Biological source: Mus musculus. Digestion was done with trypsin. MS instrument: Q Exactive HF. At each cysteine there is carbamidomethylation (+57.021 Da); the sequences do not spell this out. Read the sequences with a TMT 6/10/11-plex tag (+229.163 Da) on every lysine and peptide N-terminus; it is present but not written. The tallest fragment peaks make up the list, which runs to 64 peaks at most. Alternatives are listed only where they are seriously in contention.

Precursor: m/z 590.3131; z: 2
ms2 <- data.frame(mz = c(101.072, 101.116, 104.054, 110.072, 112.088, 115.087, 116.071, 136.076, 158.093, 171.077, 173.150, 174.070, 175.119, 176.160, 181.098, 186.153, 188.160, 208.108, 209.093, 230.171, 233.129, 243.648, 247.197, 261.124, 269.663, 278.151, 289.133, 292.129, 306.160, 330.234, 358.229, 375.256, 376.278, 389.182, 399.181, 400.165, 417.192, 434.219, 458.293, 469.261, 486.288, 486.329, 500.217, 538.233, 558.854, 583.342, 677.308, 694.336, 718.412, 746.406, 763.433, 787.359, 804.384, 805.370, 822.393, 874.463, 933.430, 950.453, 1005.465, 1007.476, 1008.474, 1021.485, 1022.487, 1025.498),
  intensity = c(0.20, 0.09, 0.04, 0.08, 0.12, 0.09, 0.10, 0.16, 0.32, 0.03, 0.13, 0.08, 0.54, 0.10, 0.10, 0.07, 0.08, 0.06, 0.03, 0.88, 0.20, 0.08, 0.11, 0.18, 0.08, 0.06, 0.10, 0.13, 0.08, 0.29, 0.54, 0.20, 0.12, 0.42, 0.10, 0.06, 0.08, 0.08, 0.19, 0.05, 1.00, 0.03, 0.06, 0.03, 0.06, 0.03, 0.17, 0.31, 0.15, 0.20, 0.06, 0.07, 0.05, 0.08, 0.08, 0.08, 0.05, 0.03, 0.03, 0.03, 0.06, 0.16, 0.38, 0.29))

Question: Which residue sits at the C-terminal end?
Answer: Arginine, symbol R.

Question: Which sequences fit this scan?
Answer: QQPYQMR
Assignment confidence: 0.99
Runners-up: none found

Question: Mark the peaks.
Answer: 486.29 b2; 230.17 cleaved tag; 358.23 b1; 175.12 y1; 389.18 int(QPY); 158.09 y1-NH3; 694.34 y5; 330.23 a1; 101.07 Q immonium; 233.13 int(PY-CO); 746.41 b4; 458.29 a2; 261.12 int(PY); 677.31 y5-NH3; 136.08 Y immonium; 718.41 a4; 292.13 int(YQ); 112.09 R-NH3 immonium; 289.13 y2-NH3; 805.37 y6-NH3; 306.16 y2; 822.39 y6; 874.46 b5; 434.22 y3; 417.19 y3-NH3; 469.26 b2-NH3; 104.05 M immonium; 583.34 b3

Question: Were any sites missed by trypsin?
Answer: None present.

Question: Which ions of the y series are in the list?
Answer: y1, y2, y3, y5 and y6.